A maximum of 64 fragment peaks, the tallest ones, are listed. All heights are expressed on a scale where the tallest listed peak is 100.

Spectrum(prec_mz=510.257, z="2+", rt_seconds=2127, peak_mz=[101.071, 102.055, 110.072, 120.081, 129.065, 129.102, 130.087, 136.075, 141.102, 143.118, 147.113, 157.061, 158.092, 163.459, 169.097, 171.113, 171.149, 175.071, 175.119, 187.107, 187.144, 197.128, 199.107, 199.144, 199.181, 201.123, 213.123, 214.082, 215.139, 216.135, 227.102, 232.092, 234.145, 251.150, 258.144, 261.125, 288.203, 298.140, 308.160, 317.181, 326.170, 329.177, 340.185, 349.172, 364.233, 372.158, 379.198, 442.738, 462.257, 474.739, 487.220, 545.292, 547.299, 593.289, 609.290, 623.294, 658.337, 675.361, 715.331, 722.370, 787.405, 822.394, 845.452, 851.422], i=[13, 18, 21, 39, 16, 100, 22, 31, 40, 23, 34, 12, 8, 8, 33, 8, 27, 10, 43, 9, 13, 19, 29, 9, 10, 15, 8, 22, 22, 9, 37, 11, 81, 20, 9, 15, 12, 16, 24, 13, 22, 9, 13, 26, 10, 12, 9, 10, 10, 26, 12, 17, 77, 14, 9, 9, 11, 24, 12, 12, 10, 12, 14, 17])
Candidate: APEIM[Oxidation]LN[Deamidated]SK
ID confidence: 0.99
Could also be: none in contention
Calculated mass: 1018.5005 Da
Matched intensity: 39%
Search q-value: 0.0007
Precursor neutral mass: 1018.499 Da
Peak identities:
immonium E	102.055
y1-H2O	129.102
y1-NH3	130.087
a2	141.102
y1	147.113
b2	169.097
y2-H2O	216.135
y2	234.145
b3	298.140
PEI internal	340.185
y3	349.172
y8-CH4SO++	442.738
y4	462.257
y8++	474.739
PEIM[Oxidation] internal	487.220
y5-CH4SO	545.292
y5	609.290
PEIM[Oxidation]LN[Deamidated] internal	715.331
y6	722.370
y7	851.422

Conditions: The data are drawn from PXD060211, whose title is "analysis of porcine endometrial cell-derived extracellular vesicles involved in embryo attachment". The specimen is from Sus scrofa domesticus. Experimental condition: strain: primary endometrial cells; material: extracellular vesicles from cell culture medium; medium: DMEM without fetal bovine serum. The digestion used trypsin. The mass spectrometer used for acquisition was Q Exactive.